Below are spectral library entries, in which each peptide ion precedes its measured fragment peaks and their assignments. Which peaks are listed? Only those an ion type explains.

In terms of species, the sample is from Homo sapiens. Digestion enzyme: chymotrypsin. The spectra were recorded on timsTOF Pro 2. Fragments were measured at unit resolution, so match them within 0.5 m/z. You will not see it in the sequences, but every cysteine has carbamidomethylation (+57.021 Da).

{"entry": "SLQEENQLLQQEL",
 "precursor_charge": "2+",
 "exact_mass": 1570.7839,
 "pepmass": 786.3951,
 "mz": [243.17, 261.18, 329.21, 371.22, 389.23, 499.28, 517.29, 587.29, 612.36, 630.37, 812.36, 829.38, 924.45, 942.45, 1038.50, 1039.50, 1055.53, 1183.58],
 "y": [398, 270, 216, 421, 486, 676, 592, 375, 265, 517, 364, 473, 525, 999, 300, 210, 602, 224],
 "ann": ["y2-H2O", "y2", "b3", "y3-H2O", "y3", "y4-H2O", "y4", "b5", "y5-H2O", "y5", "b7-NH3", "b7", "b8-H2O", "b8", "b9-NH3", "b9-NH3 iso1", "b9", "b10"]}
Probability correct: 99%

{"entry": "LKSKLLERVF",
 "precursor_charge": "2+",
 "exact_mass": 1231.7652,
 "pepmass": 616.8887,
 "mz": [311.24, 329.25, 421.29, 452.81, 457.34, 484.84, 496.32, 534.37, 542.42, 550.32, 560.37, 570.42, 607.91, 663.40, 664.40, 683.49, 758.41, 776.48, 777.48, 812.53, 904.56, 905.56, 973.58, 991.59, 992.59],
 "y": [56, 88, 81, 73, 101, 221, 492, 121, 66, 284, 500, 88, 287, 596, 191, 82, 239, 921, 366, 50, 323, 196, 97, 999, 702],
 "ann": ["b3-H2O", "b3", "y3", "y7++", "b4", "b8++", "y8++", "b9++", "a5", "y4", "y9++", "b5", "p-H2O++", "y5", "y5 iso1", "b6", "y6-H2O", "y6", "y6 iso1", "b7", "y7", "y7 iso1", "y8-H2O", "y8", "y8 iso1"]}
Probability correct: 99%

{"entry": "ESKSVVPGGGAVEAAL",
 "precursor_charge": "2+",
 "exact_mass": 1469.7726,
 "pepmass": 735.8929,
 "mz": [345.20, 503.31, 531.31, 599.33, 612.35, 630.36, 634.85, 710.35, 727.41, 841.45, 842.45, 881.45, 969.50, 1169.56],
 "y": [108, 157, 280, 121, 314, 806, 610, 163, 119, 999, 492, 136, 122, 97],
 "ann": ["b3", "a5", "b5", "b13++", "b6-H2O or y7-H2O", "y7 or b6", "b14++", "b7-NH3", "b7", "y10", "y10 iso1", "b10-NH3", "b11", "a13"]}
Probability correct: 99%

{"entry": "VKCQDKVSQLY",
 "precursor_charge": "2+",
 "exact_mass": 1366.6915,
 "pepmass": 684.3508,
 "mz": [388.23, 405.24, 537.30, 570.79, 593.84, 614.28, 631.31, 632.30, 634.85, 675.35, 737.44, 759.39, 852.45, 858.45, 1073.53, 1140.52, 1141.52],
 "y": [145, 115, 326, 77, 999, 64, 178, 75, 97, 76, 80, 98, 80, 244, 89, 327, 148],
 "ann": ["b3", "y3-H2O", "b9++", "y9++", "b10++", "b5-NH3", "b5", "b5 iso1", "y10++", "p-H2O++", "y6", "b6", "y7", "b7", "b9", "y9", "y9 iso1"]}
Probability correct: 99%

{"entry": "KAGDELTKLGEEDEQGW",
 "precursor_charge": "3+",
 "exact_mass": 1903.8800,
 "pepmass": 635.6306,
 "mz": [205.13, 262.15, 473.26, 478.80, 571.83, 614.33, 629.65, 693.85, 715.37, 758.37, 767.39, 822.40, 850.91],
 "y": [75, 271, 64, 75, 99, 112, 89, 272, 220, 414, 184, 999, 920],
 "ann": ["y1", "y2", "a5", "b9++", "b11++", "b6", "p-H2O+++", "b13++ or y12-H2O++", "b7", "b14++", "y13++", "b15++", "b16++"]}
Probability correct: 99%